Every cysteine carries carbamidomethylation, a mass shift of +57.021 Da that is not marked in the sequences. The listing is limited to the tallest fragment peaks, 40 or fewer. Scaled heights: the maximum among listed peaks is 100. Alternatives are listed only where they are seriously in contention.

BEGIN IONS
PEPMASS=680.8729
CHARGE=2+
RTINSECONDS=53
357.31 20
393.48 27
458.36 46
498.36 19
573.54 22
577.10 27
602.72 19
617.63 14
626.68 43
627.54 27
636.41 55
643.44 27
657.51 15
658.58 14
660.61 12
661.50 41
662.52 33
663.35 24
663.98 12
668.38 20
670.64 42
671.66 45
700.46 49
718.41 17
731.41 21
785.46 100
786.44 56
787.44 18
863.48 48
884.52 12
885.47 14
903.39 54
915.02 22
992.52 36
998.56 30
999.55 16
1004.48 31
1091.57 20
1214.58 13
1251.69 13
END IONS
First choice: GVIVQ[+0.9840]YGGQTPLK (99%)
Theoretical neutral mass: 1359.7398 Da; Intensity explained: 41%; Backbone bonds with an ion: 8 of 12; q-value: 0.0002; Residues the ladder does not order: G1-I3, G8-Q9, P11-L12
Interpreted peaks: y3+ = 357.31, y4+ = 458.36, y7+ = 700.46, y8+ = 863.48, y9+ = 992.52, y10+ = 1091.57, b5+ = 498.36, b6+ = 661.50, b7+ = 718.41, b9+ = 903.39, b10+ = 1004.48, b12+ = 1214.58, b9-H2O+ = 885.47, y6+ or b6-H2O+ = 643.44, p-H2O++ = 671.66

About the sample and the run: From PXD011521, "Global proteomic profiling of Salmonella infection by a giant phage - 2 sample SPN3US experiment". For digestion, trypsin was used. Tandem mass spectra were obtained on LTQ Orbitrap Velos. Fragment m/z values are accurate only to about 0.5.